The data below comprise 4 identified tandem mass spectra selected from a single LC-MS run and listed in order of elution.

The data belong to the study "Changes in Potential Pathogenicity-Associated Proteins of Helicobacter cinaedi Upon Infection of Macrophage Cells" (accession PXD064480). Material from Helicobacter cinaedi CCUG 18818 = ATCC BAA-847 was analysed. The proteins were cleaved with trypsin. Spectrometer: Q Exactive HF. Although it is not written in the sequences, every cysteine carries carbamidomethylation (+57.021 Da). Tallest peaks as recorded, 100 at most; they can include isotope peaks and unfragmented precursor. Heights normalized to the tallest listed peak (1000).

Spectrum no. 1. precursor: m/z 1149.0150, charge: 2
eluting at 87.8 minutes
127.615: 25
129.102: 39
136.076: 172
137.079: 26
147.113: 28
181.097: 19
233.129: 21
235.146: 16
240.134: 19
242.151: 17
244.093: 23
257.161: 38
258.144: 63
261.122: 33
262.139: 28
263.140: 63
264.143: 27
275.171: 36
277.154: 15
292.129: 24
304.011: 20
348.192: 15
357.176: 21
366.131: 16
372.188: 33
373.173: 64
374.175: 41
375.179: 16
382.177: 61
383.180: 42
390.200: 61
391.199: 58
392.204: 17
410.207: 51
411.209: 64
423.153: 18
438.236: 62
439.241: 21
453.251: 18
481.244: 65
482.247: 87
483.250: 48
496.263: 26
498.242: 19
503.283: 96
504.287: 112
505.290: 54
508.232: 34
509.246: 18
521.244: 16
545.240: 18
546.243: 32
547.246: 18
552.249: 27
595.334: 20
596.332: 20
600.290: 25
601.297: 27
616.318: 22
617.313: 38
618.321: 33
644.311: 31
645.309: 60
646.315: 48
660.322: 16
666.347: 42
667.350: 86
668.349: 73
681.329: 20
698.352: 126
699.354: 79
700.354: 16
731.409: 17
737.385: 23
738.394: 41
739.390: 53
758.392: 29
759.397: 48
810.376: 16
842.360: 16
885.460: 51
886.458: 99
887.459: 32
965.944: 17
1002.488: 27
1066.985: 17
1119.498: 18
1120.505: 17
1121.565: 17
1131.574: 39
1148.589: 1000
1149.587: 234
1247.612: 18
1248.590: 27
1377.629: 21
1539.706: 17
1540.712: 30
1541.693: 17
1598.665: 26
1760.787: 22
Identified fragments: 147.113 = y1 +K, 275.171 = y2 +Q, 438.236 = y3 +Y, 601.297 = y4 +Y, 698.352 = y5 +P, 1119.498 = y8 +EYE, 1539.706 = y11 +YEK, 366.131 = b3 +YSD, 423.153 = b4 +G, 129.102 = y1-H2O, 257.161 = y2-H2O, 258.144 = y2-NH3, 681.329 = y5-NH3, 810.376 = y6-NH3, 373.173 = internal SDGL, 391.199 = internal GLGY, 552.249 = internal PYYQ, 136.076 = imm Y, 137.079 = imm Y iso1, 392.204 = internal GLGY iso1, 439.241 = y3 iso1, 699.354 = y5 iso1, 700.354 = y5 iso2, 1120.505 = y8 iso1, 1540.712 = y11 iso1
Best hit: YSDGLGYYEKEYEPYYQK with an M+2 precursor
Reliability: 99%
Mods: none
Monoisotopic mass: 2294.0055 Da
Backbone bonds with an ion: 9 of 17
Measured neutral mass: 2296.015 Da (M+2 peak)

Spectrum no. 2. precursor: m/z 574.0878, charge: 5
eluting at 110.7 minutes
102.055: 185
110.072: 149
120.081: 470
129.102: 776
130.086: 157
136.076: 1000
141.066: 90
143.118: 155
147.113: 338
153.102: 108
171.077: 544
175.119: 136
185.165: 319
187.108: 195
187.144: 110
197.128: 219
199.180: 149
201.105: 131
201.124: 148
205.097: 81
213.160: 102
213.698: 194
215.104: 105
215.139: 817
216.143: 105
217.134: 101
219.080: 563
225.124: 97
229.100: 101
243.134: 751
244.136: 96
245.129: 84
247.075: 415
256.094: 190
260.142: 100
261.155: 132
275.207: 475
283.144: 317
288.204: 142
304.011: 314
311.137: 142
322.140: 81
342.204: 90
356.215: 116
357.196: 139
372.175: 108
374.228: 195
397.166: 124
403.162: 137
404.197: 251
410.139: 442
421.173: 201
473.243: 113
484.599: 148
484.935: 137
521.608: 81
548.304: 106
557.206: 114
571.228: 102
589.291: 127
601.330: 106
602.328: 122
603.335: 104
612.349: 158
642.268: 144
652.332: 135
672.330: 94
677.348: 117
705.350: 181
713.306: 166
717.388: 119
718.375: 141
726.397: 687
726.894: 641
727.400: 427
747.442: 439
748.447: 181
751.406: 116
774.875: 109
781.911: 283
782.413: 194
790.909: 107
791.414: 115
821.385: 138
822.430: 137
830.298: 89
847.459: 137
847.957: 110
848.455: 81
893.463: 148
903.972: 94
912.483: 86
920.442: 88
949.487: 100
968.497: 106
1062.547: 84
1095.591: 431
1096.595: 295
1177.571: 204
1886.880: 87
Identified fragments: 147.113 = y1 +K, 275.207 = y2 +K, 747.442 = y6, 374.228 = y6^2+, 1095.591 = y9 +PNH, 548.304 = y9^2+, 612.349 = y10^2+ +K, 726.397 = y12^2+ +PM, 484.599 = y12^3+, 790.909 = y13^2+ +E, 847.459 = y14^2+ +I, 717.388 = y18^3+, 247.075 = b2 +DM, 410.139 = b3 +Y, 557.206 = b4 +F, 830.298 = b7 +GTD, 129.102 = y1-H2O, 130.086 = y1-NH3, 187.108 = y3-NH3^2+, 781.911 = y13-H2O^2+, 219.080 = a2, 342.204 = internal VLE, 357.196 = internal PMK, 372.175 = internal EIE, 421.173 = internal FGTD, 473.243 = internal PFLD, 601.330 = internal PFLDK, 705.350 = internal PMKPNH, 102.055 = imm E, 110.072 = imm H, 120.081 = imm F, 136.076 = imm Y, 484.935 = y12^3+ iso1, 602.328 = internal PFLDK iso1, 603.335 = internal PFLDK iso2, 726.894 = y12^2+ iso1, 727.400 = y12^2+ iso2, 748.447 = y6 iso1, 782.413 = y13-H2O^2+ iso1, 791.414 = y13^2+ iso1, 847.957 = y14^2+ iso1, 848.455 = y14^2+ iso2, 1096.595 = y9 iso1
Best hit: DMYFGTDVLEIEPMKPNHPFLDKK with an M+2 precursor
Reliability: 99%
Mods: none
Monoisotopic mass: 2863.3925 Da
Backbone bonds with an ion: 13 of 23
Measured neutral mass: 2865.403 Da (M+2 peak)

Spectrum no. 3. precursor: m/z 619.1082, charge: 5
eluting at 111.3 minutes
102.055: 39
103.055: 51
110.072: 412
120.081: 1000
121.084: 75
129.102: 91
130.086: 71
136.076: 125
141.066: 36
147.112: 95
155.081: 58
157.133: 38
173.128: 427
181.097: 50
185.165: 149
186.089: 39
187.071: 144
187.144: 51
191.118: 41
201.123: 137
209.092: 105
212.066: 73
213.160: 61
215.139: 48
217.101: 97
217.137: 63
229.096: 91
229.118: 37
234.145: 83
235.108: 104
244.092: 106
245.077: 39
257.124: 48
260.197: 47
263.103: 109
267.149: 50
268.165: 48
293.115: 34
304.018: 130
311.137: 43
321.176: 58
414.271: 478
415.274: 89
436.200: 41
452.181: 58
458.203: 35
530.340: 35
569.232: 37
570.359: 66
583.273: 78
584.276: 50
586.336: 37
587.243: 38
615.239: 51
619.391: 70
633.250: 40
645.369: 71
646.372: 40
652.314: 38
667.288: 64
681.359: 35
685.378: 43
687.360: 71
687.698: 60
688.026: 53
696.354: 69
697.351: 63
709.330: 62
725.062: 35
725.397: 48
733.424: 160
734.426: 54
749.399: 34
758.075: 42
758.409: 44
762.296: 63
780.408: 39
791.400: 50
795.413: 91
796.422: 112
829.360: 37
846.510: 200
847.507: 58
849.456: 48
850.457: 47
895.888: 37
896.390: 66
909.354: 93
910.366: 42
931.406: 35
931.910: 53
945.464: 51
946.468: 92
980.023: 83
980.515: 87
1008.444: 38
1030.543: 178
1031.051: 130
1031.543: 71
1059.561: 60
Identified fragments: 147.112 = y1 +K, 260.197 = y2 +L, 414.271 = y4 +PG, 570.359 = y6 +GV, 733.424 = y7 +Y, 846.510 = y8 +I, 749.399 = y15^2+, 849.456 = y17^2+ +SL, 263.103 = b2 +FD, 129.102 = y1-H2O, 130.086 = y1-NH3, 896.390 = b15-H2O^2+, 931.910 = b16-H2O^2+, 235.108 = a2, 268.165 = internal PGL, 102.055 = imm E, 110.072 = imm H, 120.081 = imm F, 136.076 = imm Y, 121.084 = imm F iso1, 415.274 = y4 iso1, 734.426 = y7 iso1, 847.507 = y8 iso1
Best hit: FDEENNLHWAHSLESAGAHVIYGVPGLK with an M+1 precursor
Reliability: 85%
Mods: none
Monoisotopic mass: 3089.4995 Da
Backbone bonds with an ion: 9 of 27
Measured neutral mass: 3090.505 Da (M+1 peak)

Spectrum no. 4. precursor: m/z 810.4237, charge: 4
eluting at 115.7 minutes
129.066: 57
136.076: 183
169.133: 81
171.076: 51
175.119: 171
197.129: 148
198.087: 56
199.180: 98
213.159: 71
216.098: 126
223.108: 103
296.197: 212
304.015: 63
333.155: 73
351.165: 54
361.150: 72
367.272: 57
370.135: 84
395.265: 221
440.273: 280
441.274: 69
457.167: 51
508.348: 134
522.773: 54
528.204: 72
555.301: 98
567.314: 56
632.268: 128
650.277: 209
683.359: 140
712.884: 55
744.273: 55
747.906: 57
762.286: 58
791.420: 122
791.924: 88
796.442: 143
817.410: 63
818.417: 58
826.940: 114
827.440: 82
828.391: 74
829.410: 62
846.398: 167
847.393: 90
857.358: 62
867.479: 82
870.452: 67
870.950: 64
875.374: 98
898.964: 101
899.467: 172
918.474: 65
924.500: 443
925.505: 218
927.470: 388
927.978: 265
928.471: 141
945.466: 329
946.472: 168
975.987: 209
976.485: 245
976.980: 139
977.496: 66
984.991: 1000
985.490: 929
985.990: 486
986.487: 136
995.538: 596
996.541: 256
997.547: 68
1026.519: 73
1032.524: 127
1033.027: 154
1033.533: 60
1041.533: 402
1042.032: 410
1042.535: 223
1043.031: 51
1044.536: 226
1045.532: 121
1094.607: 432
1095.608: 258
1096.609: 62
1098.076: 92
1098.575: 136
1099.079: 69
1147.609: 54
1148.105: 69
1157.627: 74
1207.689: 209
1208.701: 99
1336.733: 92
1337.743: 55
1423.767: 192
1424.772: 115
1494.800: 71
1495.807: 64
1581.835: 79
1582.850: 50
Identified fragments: 175.119 = y1 +R, 440.273 = y3 +HK, 555.301 = y4 +D, 683.359 = y5 +Q, 796.442 = y6 +L, 867.479 = y7 +A, 924.500 = y8 +G, 995.538 = y9 +A, 1094.607 = y10 +V, 1207.689 = y11 +I, 1336.733 = y12 +E, 1423.767 = y13 +S, 1494.800 = y14 +A, 747.906 = y14^2+, 1581.835 = y15 +S, 791.420 = y15^2+, 826.940 = y16^2+ +A, 870.452 = y17^2+ +S, 898.964 = y18^2+ +G, 927.470 = y19^2+ +G, 984.991 = y20^2+ +N[Deamidated], 1041.533 = y21^2+ +I, 1098.076 = y22^2+ +L, 1147.609 = y23^2+ +V, 129.066 = b2 +GA, 216.098 = b3 +S, 650.277 = b7, 846.398 = b9 +PV, 945.466 = b10 +V, 1044.536 = b11 +V, 1157.627 = b12 +L, 918.474 = y19-H2O^2+, 975.987 = y20-H2O^2+, 1032.524 = y21-H2O^2+, 198.087 = b3-H2O, 361.150 = b4-H2O, 632.268 = b7-H2O, 828.391 = b9-H2O, 1026.519 = b11-H2O, 169.133 = internal VP-CO, 197.129 = internal VP, 213.159 = internal VL, 296.197 = internal VPV, 395.265 = internal VPVV, 441.274 = internal VLIN[Deamidated], 508.348 = internal PVVVL, 136.076 = imm Y, 791.924 = y15^2+ iso1, 827.440 = y16^2+ iso1, 870.950 = y17^2+ iso1, 899.467 = y18^2+ iso1, 925.505 = y8 iso1, 927.978 = y19^2+ iso1, 946.472 = b10 iso1, 976.485 = y20-H2O^2+ iso1, 976.980 = y20-H2O^2+ iso2, 985.490 = y20^2+ iso1, 985.990 = y20^2+ iso2, 986.487 = y20^2+ iso3, 996.541 = y9 iso1, 997.547 = y9 iso2, 1033.027 = y21-H2O^2+ iso1, 1033.533 = y21-H2O^2+ iso2, 1042.032 = y21^2+ iso1, 1042.535 = y21^2+ iso2, 1043.031 = y21^2+ iso3, 1045.532 = b11 iso1, 1095.608 = y10 iso1, 1096.609 = y10 iso2, 1098.575 = y22^2+ iso1, 1099.079 = y22^2+ iso2, 1148.105 = y23^2+ iso1, 1208.701 = y11 iso1, 1337.743 = y12 iso1, 1424.772 = y13 iso1, 1495.807 = y14 iso1, 1582.850 = y15 iso1
Best hit: GASYGDVPVVVLIN[Deamidated]GGSASASEIVAGALQDHKR
Reliability: 90%
Mods: deamidation on N14
Monoisotopic mass: 3237.6630 Da
Backbone bonds with an ion: 26 of 32
Measured neutral mass: 3237.666 Da